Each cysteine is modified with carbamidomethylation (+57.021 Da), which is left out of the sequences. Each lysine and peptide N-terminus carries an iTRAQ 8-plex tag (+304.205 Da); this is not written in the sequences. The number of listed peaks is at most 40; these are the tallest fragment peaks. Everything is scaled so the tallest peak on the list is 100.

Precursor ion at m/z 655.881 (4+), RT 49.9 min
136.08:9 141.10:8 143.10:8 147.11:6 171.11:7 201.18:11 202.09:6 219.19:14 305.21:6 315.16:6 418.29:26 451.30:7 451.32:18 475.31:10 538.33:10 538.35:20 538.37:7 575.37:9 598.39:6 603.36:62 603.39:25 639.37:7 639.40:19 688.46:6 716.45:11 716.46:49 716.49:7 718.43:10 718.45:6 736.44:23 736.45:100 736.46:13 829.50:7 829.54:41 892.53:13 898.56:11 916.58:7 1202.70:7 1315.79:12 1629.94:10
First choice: LGQLLSTGQLSNIVGVPTSK, probability 0.99
Share of listed intensity explained: 67%; Bonds covered: 14 of 19; Observed mass: 2619.495 Da
Identified fragments: 451.32 [y(1)], 538.35 [y(2)], 639.40 [y(3)], 736.45 [y(4)], 892.53 [y(6)], 418.29 [b(1)], 475.31 [b(2)], 603.36 [b(3)], 716.46 [b(4)], 829.54 [b(5)], 916.58 [b(6)], 1202.70 [b(9)], 1315.79 [b(10)], 1629.94 [b(13)], 718.43 [y(4)-H2O], 898.56 [b(6)-H2O], 688.46 [a(4)], 315.16 [internal LSN]

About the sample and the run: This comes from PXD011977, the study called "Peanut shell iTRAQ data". The sample was prepared from Arachis hypogaea. Sample details: run type: fraction series; material: shell; extract: high-pH reversed-phase peptide fraction; itraq channels: mixed treatment conditions. The proteins were cleaved with trypsin. Mass spectrometer: TripleTOF 5600.